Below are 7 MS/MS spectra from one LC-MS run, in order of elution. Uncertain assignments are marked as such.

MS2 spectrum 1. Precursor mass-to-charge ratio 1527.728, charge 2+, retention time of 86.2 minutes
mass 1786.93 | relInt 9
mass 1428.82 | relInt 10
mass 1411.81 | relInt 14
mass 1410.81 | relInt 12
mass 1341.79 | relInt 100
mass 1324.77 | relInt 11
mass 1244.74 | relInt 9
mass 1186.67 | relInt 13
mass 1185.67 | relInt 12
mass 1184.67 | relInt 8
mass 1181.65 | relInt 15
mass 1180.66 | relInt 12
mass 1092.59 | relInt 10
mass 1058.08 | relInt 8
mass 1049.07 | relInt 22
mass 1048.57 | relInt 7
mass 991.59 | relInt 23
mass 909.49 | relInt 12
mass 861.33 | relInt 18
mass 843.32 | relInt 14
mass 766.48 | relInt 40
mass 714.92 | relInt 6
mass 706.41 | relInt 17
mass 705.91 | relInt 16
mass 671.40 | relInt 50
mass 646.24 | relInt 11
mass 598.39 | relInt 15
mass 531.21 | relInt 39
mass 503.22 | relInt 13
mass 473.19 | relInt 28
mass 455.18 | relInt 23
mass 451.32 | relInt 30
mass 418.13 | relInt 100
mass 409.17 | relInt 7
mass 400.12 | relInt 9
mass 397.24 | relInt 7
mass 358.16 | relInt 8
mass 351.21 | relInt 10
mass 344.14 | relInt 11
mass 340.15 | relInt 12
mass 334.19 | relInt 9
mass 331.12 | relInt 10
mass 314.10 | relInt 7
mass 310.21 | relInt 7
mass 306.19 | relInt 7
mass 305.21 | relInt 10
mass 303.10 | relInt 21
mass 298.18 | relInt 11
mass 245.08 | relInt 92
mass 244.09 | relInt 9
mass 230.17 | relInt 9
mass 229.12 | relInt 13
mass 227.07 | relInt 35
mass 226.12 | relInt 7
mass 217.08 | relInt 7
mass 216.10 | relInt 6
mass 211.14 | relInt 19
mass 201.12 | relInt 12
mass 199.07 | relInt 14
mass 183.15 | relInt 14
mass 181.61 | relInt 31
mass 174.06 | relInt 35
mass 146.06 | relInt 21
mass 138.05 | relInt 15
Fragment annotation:
ion	m/z
y1	451.32
y2	598.39
y4	766.48
y6	991.59
y8	1244.74
y9	1341.79
b1	174.06
b2	303.10
b3	418.13
b4	531.21
b5	646.24
b7	861.33
y9-NH3	1324.77
y10-H3PO4	1410.81
y14-H3PO4	1786.93
y17-H3PO4^2	1048.57
b3-H2O	400.12
b7-H2O	843.32
a1	146.06
a4	503.22
int. PL-CO	183.15
int. DL-CO	201.12
int. PL	211.14
int. QS	216.10
int. ED-CO	217.08
int. PQ	226.12
int. ED-H2O	227.07
int. DL	229.12
int. DQ	244.09
int. ED	245.08
int. SPL	298.18
int. PLV	310.21
int. DQS	331.12
int. EDL-H2O	340.15
int. DLD	344.14
int. PPR	351.21
int. EDL	358.16
int. SPLV	397.24
int. EDLD	473.19
intact tag	305.21
y10-H3PO4 iso1	1411.81
Call: [+42.0106]-MEDLDQSPLVSSSDS[+79.9663]PPRPQPAFK[+304.2071] [0.75] / [+42.0106]-MEDLDQSPLVSSS[+79.9663]DSPPRPQPAFK[+304.2071] [0.15] / [+42.0106]-MEDLDQSPLVSS[+79.9663]SDSPPRPQPAFK[+304.2071] [0.05] / [+42.0106]-MEDLDQSPLVS[+79.9663]SSDSPPRPQPAFK[+304.2071] [0.05]
The doubt is over which residue is modified.

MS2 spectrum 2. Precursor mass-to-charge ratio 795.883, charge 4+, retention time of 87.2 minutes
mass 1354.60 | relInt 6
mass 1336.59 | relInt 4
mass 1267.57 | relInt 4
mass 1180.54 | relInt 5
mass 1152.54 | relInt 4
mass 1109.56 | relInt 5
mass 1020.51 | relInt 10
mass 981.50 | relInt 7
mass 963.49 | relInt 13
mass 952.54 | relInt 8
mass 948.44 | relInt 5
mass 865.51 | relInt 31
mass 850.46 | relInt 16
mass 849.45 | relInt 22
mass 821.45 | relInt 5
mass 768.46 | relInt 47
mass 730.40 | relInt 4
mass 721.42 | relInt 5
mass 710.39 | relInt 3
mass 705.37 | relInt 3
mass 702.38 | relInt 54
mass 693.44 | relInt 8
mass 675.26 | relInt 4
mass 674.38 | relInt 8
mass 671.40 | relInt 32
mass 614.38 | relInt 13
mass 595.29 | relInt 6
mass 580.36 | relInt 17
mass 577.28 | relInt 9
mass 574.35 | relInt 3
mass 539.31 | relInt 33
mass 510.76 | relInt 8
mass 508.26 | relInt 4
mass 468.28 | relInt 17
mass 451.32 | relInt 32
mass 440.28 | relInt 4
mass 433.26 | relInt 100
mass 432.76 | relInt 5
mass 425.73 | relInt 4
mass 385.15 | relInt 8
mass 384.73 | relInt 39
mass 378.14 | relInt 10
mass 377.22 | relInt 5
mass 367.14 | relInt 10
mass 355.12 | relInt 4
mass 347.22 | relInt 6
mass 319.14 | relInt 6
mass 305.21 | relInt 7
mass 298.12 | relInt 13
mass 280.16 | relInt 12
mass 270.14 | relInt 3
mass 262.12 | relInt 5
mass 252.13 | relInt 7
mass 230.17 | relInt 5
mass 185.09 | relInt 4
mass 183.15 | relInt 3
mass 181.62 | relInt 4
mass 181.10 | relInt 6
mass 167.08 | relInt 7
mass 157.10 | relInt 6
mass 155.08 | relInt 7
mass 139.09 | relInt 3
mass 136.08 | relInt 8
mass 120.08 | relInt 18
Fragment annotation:
ion	m/z
y1	451.32
y2	614.38
y3	671.40
y4	768.46
y4^2	384.73
y5	865.51
y5^2	433.26
y6	952.54
b1	468.28
b2	539.31
b3	702.38
b4	849.45
b5	963.49
b6	1020.51
b7	1180.54
b8	1267.57
b9	1354.60
y11-H3PO4^2	730.40
b9-H2O	1336.59
a1	440.28
a3	674.38
a4	821.45
a7	1152.54
int. PG	155.08
int. SP-CO	157.10
int. SP-H2O	167.08
int. SP	185.09
int. PPG	252.13
int. FN	262.12
int. PTA	270.14
int. FNG	319.14
int. PLS[+79.9663]	378.14
immonium F	120.08
immonium Y	136.08
intact tag	305.21
Call: [+304.2071]-YAYFNGC[+57.0215]SSPTAPLS[+79.9663]PMSPPGYK[+304.2071] [0.95]
Formula: C129[13C]14H213N28[15N]4O43PS2
Intensity explained: 75%

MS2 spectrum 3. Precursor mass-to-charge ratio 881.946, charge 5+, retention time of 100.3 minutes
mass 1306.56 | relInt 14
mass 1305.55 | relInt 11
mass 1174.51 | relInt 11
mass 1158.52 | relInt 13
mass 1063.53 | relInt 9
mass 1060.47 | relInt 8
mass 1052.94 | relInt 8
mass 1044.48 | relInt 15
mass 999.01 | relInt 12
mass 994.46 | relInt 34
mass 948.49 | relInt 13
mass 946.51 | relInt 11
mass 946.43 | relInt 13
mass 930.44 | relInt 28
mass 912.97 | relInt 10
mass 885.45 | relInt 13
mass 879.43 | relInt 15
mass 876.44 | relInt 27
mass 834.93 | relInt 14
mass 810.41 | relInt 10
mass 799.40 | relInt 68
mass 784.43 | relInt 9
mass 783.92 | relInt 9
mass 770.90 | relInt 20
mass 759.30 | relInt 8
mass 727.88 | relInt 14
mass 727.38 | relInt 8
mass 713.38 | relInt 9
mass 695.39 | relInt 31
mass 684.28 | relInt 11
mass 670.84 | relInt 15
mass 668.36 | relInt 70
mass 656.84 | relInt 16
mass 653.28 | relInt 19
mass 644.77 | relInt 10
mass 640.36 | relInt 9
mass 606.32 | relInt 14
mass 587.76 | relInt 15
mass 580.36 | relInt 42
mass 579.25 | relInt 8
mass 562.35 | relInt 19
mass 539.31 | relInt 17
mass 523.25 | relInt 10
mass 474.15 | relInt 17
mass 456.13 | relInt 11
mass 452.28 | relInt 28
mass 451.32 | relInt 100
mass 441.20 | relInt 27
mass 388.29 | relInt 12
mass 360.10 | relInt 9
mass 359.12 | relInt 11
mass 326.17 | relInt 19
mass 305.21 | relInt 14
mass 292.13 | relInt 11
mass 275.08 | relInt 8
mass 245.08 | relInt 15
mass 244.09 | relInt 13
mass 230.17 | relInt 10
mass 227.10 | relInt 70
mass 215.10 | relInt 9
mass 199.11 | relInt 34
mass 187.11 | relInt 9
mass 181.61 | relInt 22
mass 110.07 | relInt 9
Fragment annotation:
ion	m/z
y1	451.32
y2	580.36
y3	695.39
y4	810.41
b1	452.28
b2	539.31
b3	668.36
b4	799.40
b5	946.43
b6	1060.47
b7	1174.51
b8	1305.55
y2-H2O	562.35
y5-H3PO4	879.43
y6-H3PO4	994.46
a3	640.36
int. DV-CO	187.11
int. PE-CO	199.11
int. DV	215.10
int. PE	227.10
int. QD	244.09
int. DE	245.08
int. DLP	326.17
int. GGDE	359.12
int. DED	360.10
int. PEVD	441.20
intact tag	305.21
b8 iso1	1306.56
Call: [+304.2071]-FSEMM[+15.9949]NNMGGDEDVDLPEVDGADDDS[+79.9663]QDS[+79.9663]DDEK[+304.2071] [0.55] / [+304.2071]-FSEMMNNM[+15.9949]GGDEDVDLPEVDGADDDS[+79.9663]QDS[+79.9663]DDEK[+304.2071] [0.35]
The doubt is over which residue is modified.

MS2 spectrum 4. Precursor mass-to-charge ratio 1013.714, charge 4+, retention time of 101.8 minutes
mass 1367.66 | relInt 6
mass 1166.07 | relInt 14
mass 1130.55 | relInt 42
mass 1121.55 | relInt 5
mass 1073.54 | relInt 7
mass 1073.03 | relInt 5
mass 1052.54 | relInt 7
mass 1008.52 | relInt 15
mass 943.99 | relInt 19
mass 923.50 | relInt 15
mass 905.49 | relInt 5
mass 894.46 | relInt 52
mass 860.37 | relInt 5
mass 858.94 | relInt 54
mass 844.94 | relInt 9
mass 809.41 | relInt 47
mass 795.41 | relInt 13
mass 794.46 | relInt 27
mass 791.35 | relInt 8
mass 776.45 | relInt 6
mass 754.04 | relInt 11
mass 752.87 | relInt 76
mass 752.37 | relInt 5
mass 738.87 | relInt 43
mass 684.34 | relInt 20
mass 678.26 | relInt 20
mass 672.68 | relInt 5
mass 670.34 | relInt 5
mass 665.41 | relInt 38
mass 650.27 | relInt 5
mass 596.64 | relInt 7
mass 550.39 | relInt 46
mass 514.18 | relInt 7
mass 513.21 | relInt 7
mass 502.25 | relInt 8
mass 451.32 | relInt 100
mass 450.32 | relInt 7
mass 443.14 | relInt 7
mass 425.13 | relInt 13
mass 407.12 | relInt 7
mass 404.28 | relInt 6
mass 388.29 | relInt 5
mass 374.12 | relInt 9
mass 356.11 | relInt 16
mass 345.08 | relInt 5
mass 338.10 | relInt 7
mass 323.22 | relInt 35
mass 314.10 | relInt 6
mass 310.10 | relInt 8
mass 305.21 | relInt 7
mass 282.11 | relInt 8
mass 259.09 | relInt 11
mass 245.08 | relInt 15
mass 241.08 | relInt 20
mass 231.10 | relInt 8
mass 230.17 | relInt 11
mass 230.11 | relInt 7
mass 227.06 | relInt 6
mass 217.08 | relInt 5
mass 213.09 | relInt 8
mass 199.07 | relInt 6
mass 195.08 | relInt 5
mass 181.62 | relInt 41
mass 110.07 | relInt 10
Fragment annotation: -
Call: unassigned

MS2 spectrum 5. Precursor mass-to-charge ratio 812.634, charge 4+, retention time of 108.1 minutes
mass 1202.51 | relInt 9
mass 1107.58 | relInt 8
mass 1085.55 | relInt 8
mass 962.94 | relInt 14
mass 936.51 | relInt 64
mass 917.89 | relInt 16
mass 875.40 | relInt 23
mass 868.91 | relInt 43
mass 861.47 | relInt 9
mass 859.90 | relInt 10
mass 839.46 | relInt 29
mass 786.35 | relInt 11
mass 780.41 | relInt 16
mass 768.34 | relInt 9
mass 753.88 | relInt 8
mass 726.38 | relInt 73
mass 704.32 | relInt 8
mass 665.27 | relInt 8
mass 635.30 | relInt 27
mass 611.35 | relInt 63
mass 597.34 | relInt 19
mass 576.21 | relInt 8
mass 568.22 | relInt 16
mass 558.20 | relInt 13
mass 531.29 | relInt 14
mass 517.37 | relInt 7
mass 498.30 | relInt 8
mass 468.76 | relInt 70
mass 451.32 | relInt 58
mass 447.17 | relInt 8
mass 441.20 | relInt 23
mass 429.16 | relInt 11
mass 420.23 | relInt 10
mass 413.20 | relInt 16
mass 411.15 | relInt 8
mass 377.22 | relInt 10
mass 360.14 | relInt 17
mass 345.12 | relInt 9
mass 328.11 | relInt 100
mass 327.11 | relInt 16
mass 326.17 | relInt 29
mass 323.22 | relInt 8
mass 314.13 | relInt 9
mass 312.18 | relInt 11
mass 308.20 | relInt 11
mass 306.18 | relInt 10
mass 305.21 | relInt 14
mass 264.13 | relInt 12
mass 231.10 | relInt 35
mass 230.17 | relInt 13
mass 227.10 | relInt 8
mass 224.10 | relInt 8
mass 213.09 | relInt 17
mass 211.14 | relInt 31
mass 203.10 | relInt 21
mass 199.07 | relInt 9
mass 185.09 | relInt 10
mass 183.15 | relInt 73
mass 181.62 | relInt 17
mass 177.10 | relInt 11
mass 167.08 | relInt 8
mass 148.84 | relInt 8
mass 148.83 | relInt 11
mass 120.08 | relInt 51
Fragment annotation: -
Call: unidentified

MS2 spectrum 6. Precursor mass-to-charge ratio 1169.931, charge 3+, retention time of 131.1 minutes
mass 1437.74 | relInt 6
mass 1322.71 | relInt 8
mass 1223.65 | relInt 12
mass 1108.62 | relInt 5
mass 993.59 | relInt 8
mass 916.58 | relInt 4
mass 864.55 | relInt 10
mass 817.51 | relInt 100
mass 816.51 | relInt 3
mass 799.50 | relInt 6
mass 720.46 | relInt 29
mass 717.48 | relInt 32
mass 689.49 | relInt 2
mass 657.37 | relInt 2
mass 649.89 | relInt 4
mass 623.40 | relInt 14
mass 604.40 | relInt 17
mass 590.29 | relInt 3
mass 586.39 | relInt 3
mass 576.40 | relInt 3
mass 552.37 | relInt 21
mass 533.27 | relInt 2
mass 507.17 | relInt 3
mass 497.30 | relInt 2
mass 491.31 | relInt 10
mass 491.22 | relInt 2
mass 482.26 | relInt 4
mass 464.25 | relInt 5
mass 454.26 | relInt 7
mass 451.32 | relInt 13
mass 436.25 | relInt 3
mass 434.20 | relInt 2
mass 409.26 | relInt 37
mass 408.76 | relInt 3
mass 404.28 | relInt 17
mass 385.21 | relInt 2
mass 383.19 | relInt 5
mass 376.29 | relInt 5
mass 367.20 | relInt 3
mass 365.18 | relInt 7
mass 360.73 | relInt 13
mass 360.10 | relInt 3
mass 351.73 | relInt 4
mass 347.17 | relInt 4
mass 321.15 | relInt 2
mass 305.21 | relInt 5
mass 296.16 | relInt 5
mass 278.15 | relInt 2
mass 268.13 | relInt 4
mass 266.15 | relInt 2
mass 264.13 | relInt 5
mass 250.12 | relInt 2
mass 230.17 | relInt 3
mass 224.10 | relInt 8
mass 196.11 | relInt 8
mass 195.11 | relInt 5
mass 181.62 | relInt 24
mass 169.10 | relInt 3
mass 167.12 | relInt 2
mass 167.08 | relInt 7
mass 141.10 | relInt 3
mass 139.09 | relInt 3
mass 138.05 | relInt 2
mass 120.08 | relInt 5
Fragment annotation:
ion	m/z
y1	451.32
y2	552.37
y3	623.40
y4	720.46
y4^2	360.73
y5	817.51
y5^2	409.26
y6	916.58
y10^2	649.89
b1	404.28
b2	491.31
b3	604.40
b4	717.48
b5	864.55
b6	993.59
b7	1108.62
b8	1223.65
b9	1322.71
b10	1437.74
y4-H2O^2	351.73
y5-H2O	799.50
b3-H2O	586.39
a1	376.29
a3	576.40
a4	689.49
int. PA-CO	141.10
int. PP-CO	167.12
int. PA	169.10
int. PP	195.11
int. PPA	266.15
int. PPT-H2O	278.15
int. PPT	296.16
int. EDD	360.10
int. PPAT	367.20
int. PPTS	383.19
int. PTSV	385.21
int. PPTSV	482.26
int. FEDD	507.17
immonium F	120.08
intact tag	305.21
Call: [+304.2071]-VSLLFEDDVDSGGSLFGS[+79.9663]PPTSVPPATK[+304.2071] [0.70] / [+304.2071]-VSLLFEDDVDSGGS[+79.9663]LFGSPPTSVPPATK[+304.2071] [0.15] / [+304.2071]-VSLLFEDDVDS[+79.9663]GGSLFGSPPTSVPPATK[+304.2071] [0.10]
The doubt is over which residue is modified.

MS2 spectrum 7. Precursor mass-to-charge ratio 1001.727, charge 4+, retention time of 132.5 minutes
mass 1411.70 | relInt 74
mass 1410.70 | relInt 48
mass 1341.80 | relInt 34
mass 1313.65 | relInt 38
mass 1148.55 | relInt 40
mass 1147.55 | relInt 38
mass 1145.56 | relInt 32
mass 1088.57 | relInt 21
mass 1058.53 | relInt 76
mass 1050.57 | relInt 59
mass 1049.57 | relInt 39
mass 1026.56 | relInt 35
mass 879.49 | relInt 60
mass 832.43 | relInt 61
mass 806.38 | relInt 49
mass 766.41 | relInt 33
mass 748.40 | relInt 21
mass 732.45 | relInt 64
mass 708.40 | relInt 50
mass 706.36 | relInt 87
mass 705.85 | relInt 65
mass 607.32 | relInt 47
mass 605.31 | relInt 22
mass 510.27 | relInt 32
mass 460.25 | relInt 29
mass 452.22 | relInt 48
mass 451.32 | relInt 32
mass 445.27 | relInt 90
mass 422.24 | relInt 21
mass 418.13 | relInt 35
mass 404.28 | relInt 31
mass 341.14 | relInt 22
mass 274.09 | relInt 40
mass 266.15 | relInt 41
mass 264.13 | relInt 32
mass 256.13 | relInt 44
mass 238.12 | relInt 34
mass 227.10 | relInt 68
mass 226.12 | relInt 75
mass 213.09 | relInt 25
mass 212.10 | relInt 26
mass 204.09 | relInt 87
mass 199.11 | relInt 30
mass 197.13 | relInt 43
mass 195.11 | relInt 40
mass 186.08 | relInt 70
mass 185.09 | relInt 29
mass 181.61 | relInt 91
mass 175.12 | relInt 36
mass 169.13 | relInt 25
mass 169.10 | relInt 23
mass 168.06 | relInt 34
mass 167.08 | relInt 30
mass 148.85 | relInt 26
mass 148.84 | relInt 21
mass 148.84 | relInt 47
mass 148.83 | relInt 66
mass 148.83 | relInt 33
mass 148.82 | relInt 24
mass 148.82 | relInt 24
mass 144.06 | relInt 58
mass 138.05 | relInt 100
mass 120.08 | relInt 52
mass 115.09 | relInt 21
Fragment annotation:
ion	m/z
y1	175.12
y8	832.43
y10	1058.53
y11	1145.56
y13	1313.65
y14	1410.70
y14^2	705.85
b2-H3PO4	445.27
b5-H3PO4	806.38
b8-H3PO4	1147.55
int. PAS-H2O	238.12
int. PAS	256.13
int. APP	266.15
int. PPPPA	460.25
int. PPPAF	510.27
int. PPPPAF	607.32
immonium F	120.08
y14^2 iso1	706.36
b8-H3PO4 iso1	1148.55
y14 iso1	1411.70
Call: [+304.2071]-S[+79.9663]APPS[+79.9663]PPFPPPPAFPELAAC[+57.0215]TPPASPEPMSALASR [0.90]
Formula: C169[13C]7H270N40[15N]2O56P2S2
Intensity explained: 36%

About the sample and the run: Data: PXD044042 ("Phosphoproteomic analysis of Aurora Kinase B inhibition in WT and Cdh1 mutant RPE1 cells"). Biological source: Homo sapiens. Sample conditions: strain: RPE1; material: cells; tmt mix: wild type and Cdh1 mutant, barasertib and untreated. The protein sample was treated with trypsin for digestion. Mass spectrometer: Orbitrap Eclipse. Fragmentation method: HCD.